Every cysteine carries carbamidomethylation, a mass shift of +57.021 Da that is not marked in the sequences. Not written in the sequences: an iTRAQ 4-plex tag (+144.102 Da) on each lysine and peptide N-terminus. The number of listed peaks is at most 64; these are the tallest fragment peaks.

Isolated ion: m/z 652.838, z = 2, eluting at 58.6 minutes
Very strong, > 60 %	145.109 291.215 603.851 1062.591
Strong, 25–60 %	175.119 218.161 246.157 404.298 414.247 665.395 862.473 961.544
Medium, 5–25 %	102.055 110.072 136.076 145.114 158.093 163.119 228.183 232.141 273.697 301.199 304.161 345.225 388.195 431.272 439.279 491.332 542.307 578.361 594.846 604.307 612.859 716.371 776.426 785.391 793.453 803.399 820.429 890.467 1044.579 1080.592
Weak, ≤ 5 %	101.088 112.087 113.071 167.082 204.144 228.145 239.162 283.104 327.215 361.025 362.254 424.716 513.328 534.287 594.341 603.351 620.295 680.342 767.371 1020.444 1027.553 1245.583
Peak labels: 145.11 (whole tag) | 218.16 (a1) | 246.16 (b1) | 291.22 (y1) | 327.22 (b2-18) | 345.23 (b2) | 404.30 (y2) | 414.25 (b3-98) | 491.33 (y3) | 542.31 (b4-98) | 578.36 (y4) | 603.85 (precursor-98^2+) | 665.40 (y5) | 716.37 (b6-98) | 776.43 (y6-17) | 793.45 (y6) | 803.40 (b7-98) | 862.47 (y7-98) | 961.54 (y8-98)
Best candidate: TVS(ph)QSSSLK (prob. 0.99)
Mods: phosphorylation on S3 | Chemical formula: C46[13C]6H94N13[15N]2O21P | Calculated monoisotopic mass: 1303.6628 Da | Matched intensity: 59% | Cleavages seen: 8 of 8 | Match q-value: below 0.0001 | Protein match: AF4/FMR2 family member 4 (Aff4, Q9ESC8) | Residues whose order the peaks leave open: none

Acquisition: The sample was obtained from Mus musculus. Experimental condition: material: primary astrocytes; extract: singly phosphorylated peptides; fraction: 2. Protease used: trypsin. The experiment used Q Exactive as its mass spectrometer.